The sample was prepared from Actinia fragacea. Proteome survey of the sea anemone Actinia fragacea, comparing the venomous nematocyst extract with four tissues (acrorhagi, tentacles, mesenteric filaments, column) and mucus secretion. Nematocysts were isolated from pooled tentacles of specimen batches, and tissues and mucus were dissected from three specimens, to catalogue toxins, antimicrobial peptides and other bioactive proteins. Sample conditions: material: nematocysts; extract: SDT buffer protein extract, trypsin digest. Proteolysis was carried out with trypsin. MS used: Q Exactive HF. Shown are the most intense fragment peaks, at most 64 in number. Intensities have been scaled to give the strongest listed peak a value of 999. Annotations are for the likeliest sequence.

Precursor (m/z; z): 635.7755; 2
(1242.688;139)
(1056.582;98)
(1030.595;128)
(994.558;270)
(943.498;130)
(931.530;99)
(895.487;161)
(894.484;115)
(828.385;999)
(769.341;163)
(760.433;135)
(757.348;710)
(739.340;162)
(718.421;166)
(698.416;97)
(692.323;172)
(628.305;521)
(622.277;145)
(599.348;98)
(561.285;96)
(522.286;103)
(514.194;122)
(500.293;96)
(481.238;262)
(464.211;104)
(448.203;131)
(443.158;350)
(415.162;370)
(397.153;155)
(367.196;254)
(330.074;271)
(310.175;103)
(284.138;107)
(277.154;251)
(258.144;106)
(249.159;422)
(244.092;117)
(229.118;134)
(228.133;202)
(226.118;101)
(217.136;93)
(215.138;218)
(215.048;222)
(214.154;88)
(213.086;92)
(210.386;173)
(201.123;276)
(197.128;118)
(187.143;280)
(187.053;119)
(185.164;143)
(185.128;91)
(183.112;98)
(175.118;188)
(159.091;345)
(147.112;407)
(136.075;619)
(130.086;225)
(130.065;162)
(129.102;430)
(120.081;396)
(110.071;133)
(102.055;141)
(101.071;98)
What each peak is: 147.11 y1, 310.18 y2, 367.20 y3, 481.24 y4, 628.31 y5, 757.35 y6, 828.39 y7, 215.05 b2, 330.07 b3, 443.16 b4, 514.19 b5, 129.10 y1-H2O, 130.09 y1-NH3, 464.21 y4-NH3, 739.34 y6-H2O, 187.05 a2, 415.16 a4, 185.13 internal LA, 201.12 internal DL-CO, 229.12 internal DL, 102.06 imm(E), 120.08 imm(F), 136.08 imm(Y)
ID: C(pyrocam)ADLAEFNGYK [moderate]